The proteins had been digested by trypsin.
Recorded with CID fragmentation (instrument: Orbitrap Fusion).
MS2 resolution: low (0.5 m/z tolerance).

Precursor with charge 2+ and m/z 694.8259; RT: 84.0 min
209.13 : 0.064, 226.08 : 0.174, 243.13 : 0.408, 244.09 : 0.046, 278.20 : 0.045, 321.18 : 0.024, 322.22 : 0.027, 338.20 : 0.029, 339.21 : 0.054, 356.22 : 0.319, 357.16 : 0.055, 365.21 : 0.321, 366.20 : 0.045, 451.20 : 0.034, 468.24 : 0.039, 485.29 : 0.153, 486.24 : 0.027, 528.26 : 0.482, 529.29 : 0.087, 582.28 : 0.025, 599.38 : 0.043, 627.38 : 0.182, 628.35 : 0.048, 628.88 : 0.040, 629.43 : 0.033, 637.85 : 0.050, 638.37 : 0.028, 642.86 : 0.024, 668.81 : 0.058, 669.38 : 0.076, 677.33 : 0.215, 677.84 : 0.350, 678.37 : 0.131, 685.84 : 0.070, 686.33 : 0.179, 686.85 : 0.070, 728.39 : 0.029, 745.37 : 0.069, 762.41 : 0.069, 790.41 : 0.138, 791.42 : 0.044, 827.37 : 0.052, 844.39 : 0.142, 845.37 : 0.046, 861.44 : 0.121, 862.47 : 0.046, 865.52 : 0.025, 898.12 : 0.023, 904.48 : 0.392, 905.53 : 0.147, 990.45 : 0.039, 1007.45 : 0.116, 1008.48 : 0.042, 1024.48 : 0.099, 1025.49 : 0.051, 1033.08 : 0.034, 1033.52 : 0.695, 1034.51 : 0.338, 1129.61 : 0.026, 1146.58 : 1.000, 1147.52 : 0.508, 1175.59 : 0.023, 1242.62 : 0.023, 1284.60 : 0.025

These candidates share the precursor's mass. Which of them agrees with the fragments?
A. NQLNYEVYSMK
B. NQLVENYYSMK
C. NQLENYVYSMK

C

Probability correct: 99%
Annotation: 226.08 -> b2-NH3; 243.13 -> b2; 278.20 -> y2; 338.20 -> b3-H2O; 339.21 -> b3-NH3; 356.22 -> b3; 357.16 -> b3 M+1; 365.21 -> y3; 366.20 -> y3 M+1; 468.24 -> b4-NH3; 485.29 -> b4; 486.24 -> b4 M+1; 528.26 -> y4; 529.29 -> y4 M+1; 582.28 -> b5-NH3; 599.38 -> b5; 627.38 -> y5; 628.35 -> y5 M+1; 637.85 -> y10++; 685.84 -> precursor-H2O++; 745.37 -> b6-NH3; 762.41 -> b6; 790.41 -> y6; 791.42 -> y6 M+1; 844.39 -> b7-NH3; 845.37 -> b7-NH3 M+1; 861.44 -> b7; 862.47 -> b7 M+1; 904.48 -> y7; 905.53 -> y7 M+1; 1007.45 -> b8-NH3; 1008.48 -> b8-NH3 M+1; 1024.48 -> b8; 1025.49 -> b8 M+1; 1033.52 -> y8; 1034.51 -> y8 M+1; 1129.61 -> y9-NH3; 1146.58 -> y9; 1147.52 -> y9 M+1; 1242.62 -> b10